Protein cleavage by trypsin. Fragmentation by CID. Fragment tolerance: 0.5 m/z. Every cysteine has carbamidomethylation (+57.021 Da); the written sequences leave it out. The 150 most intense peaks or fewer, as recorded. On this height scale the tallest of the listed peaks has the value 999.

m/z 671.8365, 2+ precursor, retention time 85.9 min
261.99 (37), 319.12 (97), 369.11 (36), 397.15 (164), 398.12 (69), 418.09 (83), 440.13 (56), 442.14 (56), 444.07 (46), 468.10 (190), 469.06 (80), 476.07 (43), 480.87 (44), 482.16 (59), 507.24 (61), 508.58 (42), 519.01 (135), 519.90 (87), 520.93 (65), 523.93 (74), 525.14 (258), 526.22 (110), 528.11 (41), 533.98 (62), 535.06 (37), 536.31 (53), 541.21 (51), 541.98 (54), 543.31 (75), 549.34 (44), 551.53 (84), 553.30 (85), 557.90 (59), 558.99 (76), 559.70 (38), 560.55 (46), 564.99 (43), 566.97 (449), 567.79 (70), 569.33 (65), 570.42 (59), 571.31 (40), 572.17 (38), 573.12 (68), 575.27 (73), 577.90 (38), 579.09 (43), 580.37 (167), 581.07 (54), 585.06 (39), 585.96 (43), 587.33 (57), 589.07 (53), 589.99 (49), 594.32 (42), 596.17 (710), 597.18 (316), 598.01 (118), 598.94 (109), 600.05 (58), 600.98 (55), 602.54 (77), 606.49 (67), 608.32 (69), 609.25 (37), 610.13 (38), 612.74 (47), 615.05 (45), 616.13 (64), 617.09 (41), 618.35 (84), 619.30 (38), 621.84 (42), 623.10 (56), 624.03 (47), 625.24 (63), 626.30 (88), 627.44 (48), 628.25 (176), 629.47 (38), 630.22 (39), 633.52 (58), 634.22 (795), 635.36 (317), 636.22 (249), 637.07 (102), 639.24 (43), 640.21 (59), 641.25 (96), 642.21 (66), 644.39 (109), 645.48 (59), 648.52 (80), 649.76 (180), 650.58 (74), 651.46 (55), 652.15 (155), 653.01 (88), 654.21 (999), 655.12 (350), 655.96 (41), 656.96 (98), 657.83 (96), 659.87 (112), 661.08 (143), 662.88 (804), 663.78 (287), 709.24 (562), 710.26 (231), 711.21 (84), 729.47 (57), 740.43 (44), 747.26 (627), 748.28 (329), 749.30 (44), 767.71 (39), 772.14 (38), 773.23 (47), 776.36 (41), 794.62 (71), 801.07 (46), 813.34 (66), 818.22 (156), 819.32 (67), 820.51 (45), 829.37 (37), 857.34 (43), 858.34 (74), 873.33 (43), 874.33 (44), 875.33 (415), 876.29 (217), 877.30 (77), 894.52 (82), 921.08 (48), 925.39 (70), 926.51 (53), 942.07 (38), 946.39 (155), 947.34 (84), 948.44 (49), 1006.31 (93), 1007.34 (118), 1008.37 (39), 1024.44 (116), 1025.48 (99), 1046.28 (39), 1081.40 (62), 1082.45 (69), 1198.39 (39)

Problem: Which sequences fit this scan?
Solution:
1. [Gln->pyro-Glu]-QVWAGAIDTVGDK: 99%

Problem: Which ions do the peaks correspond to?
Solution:
261.99,y(2)+
319.12,y(3)+
369.11,a(3)+
397.15,b(3)+
418.09,y(4)+
440.13,a(4)+
468.10,b(4)+
469.06,b(4)+ isotope
525.14,b(5)+
526.22,b(5)+ isotope
566.97,y(11)++
596.17,b(6)+
597.18,b(6)+ isotope
634.22,y(6)+
635.36,y(6)+ isotope
662.88,prec-H2O++
709.24,b(7)+
710.26,b(7)+ isotope
747.26,y(7)+
748.28,y(7)+ isotope
818.22,y(8)+
819.32,y(8)+ isotope
857.34,y(9)-H2O+
858.34,y(9)-NH3+
875.33,y(9)+
876.29,y(9)+ isotope
925.39,b(9)+
926.51,b(9)+ isotope
946.39,y(10)+
947.34,y(10)+ isotope
1006.31,b(10)-H2O+
1007.34,b(10)-NH3+
1008.37,b(10)-NH3+ isotope
1024.44,b(10)+
1081.40,b(11)+

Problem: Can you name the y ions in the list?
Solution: y2, y3, y4, y6, y7, y8, y9, y10 and y11.

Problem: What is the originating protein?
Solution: Probable acrylyl-CoA reductase AcuI (acuI, P26646), residues 210 to 222.

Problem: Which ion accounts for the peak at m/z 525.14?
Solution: It is b(5)+ at m/z 525.14: the first 5 residues (QVWAG), charge 1+.